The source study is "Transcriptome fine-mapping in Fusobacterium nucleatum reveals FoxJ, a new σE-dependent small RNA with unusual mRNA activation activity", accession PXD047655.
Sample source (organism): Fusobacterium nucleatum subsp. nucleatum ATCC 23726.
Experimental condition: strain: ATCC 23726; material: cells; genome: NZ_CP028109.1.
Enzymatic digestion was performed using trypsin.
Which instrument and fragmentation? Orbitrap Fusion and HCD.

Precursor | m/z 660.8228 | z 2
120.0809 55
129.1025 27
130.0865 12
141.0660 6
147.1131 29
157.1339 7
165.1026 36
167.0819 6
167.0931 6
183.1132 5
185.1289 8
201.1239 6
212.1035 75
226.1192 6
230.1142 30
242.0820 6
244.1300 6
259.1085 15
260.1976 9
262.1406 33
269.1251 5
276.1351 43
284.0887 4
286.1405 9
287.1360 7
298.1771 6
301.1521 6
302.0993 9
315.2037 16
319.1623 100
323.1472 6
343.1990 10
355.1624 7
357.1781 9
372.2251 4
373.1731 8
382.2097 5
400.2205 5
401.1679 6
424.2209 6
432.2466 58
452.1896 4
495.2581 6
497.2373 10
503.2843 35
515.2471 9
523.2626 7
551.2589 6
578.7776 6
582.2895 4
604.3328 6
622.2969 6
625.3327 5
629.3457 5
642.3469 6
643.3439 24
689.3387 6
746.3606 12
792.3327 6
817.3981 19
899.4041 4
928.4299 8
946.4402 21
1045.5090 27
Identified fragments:
m/z 147.11: y1
m/z 424.22: y4
m/z 495.26: y5
m/z 689.34: y6
m/z 746.36: y7
m/z 817.40: y8
m/z 946.44: y9
m/z 1045.51: y10
m/z 523.26: y10²⁺
m/z 276.14: b2
m/z 129.10: y1-H2O
m/z 130.09: y1-NH3
m/z 928.43: y9-H2O
m/z 578.78: y11-NH3²⁺
m/z 259.11: b2-NH3
m/z 497.24: b10-H2O²⁺
m/z 323.15: int(AGH[Carbamidomethyl])
m/z 357.18: int(QVE)
m/z 452.19: int(EAGH[Carbamidomethyl])
m/z 120.08: imm. F
Assignment: FQVEAGH[Carbamidomethyl]AGGYK (moderate, 75%)